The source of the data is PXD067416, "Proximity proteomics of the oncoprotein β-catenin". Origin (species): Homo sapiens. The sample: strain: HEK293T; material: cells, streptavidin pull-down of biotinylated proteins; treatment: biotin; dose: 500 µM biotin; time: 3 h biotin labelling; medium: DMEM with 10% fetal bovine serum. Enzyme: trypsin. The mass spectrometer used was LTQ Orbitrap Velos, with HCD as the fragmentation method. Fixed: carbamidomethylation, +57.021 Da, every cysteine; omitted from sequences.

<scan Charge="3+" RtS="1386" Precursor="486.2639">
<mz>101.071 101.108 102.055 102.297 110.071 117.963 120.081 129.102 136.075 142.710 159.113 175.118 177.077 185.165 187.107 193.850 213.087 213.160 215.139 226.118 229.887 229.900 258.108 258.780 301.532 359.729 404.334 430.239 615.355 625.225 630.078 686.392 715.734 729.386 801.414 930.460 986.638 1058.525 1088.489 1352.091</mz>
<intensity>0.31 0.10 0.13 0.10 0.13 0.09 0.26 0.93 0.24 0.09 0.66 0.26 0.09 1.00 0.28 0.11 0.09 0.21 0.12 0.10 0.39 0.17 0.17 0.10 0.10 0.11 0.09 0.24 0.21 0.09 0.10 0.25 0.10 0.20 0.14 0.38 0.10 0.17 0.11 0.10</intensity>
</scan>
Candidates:
1. LVSVQEDAGKSPAR, probability 99%
Precursor error: +1.2 ppm
Backbone bonds with an ion: 8 of 13
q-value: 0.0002
Protein match: 1-phosphatidylinositol 3-phosphate 5-kinase (PIKFYVE, Q9Y2I7)
Protein positions: 289-302
Organism: Homo sapiens
Stretches of unproven order: L1-V2, S3-V4, G9-K10, S11-A13
Peak labels: a2 at 185.165; y9 at 930.460; Imm-Q at 101.071; y1 at 175.118; y7 at 686.392; y4 at 430.239; y6 at 615.355; b2 at 213.160; y10 at 1058.525; y8 at 801.414; Imm-E at 102.055; Imm-K at 101.108